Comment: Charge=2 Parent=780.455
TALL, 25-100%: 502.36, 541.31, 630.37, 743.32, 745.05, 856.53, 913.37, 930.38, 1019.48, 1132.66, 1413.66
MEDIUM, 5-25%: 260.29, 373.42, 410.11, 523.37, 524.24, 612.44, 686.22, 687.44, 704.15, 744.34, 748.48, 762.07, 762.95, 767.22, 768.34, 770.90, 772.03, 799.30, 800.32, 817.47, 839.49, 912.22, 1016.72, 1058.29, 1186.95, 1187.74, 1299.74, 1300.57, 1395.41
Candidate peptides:
  EANLLYILQEIIK | confident, 99%
Calculated mass: 1558.8970 Da
Matched intensity: 74%
Backbone bonds with an ion: 9 of 12
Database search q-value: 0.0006
Species: Saccharomyces cerevisiae
Neutral mass: 1558.895 Da
Fragment matches: y(8) (1019.48), y(7) (856.53), y(5) (630.37), y(6) (743.32), b(12) (1413.66), y(9) (1132.66), b(8) (930.38), b(8)-NH3 (913.37), y(4) (502.36), b(5) (541.31), b(11) (1300.57), b(9) (1058.29), b(6) (704.15), b(7)-NH3 (800.32), b(6)-H2O (686.22), b(7)-H2O (799.30), b(5)-H2O (523.37), b(8)-H2O (912.22), y(6)+i (744.34), b(4)-H2O (410.11), b(10) (1187.74), b(7) (817.47), y(7)-NH3 (839.49), y(2) (260.29), y(3) (373.42), y(5)-H2O (612.44)

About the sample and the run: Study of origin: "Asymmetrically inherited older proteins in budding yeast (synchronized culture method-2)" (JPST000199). Sample species: Saccharomyces cerevisiae. Digestion protease: trypsin. Recorded on LTQ Orbitrap. Fragment masses are of low resolution, good to about 0.5 m/z.